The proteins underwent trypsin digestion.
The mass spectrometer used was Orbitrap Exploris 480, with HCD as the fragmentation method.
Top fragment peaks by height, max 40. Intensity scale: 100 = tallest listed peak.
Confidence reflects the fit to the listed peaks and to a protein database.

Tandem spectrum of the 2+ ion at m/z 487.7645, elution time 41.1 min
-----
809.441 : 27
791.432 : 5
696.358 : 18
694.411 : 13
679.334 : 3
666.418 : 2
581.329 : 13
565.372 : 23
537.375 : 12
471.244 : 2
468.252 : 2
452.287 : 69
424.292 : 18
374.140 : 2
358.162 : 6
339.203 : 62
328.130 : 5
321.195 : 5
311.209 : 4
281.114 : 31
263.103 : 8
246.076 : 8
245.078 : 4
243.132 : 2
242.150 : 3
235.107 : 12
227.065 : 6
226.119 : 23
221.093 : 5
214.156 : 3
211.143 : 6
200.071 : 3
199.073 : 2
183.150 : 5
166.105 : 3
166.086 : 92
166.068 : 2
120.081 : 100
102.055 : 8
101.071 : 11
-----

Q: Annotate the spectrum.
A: imm F 120.081; y1 166.086; b4 452.287; b3 339.203; y2 281.114; b7 809.441; b5 565.372; int. PQ 226.119; int. PQIIED 696.358; a4 424.292; b6 694.411; int. PQIIE 581.329; a5 537.375; imm Q 101.071; imm E 102.055; y2-H2O 263.103; b2 211.143; int. IED 358.162; int. ED-H2O 227.065; b3-H2O 321.195; b7-H2O 791.432; a2 183.150; int. ED 245.078; a3 311.209; int. QI 242.150; int. QI-CO 214.156; int. IE 243.132; a6 666.418; int. IIED 471.244

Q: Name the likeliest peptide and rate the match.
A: IPQIIEDF
How sure: 99%
Alternatives: none found